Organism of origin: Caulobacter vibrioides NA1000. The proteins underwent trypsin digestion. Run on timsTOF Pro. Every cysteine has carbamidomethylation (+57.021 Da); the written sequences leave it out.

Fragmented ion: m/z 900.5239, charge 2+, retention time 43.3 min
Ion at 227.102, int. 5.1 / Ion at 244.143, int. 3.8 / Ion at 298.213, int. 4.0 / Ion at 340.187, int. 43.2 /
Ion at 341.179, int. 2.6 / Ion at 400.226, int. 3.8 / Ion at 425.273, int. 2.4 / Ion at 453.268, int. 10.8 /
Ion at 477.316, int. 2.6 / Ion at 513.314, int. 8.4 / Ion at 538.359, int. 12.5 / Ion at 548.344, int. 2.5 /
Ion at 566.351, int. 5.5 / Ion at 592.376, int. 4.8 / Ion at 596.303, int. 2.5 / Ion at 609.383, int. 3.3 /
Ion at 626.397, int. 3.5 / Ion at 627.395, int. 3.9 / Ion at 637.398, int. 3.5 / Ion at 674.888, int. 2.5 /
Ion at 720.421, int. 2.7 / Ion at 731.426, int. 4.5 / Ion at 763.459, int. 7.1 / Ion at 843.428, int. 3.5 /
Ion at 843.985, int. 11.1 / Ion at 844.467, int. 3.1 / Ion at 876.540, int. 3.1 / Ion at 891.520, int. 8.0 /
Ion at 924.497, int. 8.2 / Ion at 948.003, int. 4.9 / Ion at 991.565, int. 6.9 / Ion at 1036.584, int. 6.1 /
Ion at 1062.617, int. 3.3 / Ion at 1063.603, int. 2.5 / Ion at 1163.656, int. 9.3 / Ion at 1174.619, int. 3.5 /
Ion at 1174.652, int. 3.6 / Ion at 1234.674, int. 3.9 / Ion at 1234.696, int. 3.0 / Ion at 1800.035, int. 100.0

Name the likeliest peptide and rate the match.
- LPELLATADIHLLPQR	99%

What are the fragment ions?
ion	m/z
y3	400.226
y4	513.314
y5	626.397
y6	763.459
y7	876.540
y8	991.565
y9	1062.617
y10	1163.656
y11	1234.696
y15^2	843.985
b3	340.187
b4	453.268
b5	566.351
b6	637.398
b9	924.497
b11	1174.652
y5-NH3	609.383
b5-H2O	548.344
b7-H2O	720.421
a4	425.273
a5	538.359
prec-H2O^2	891.520
prec	1800.035
internal PE	227.102
internal LLA	298.213
internal IHLL	477.316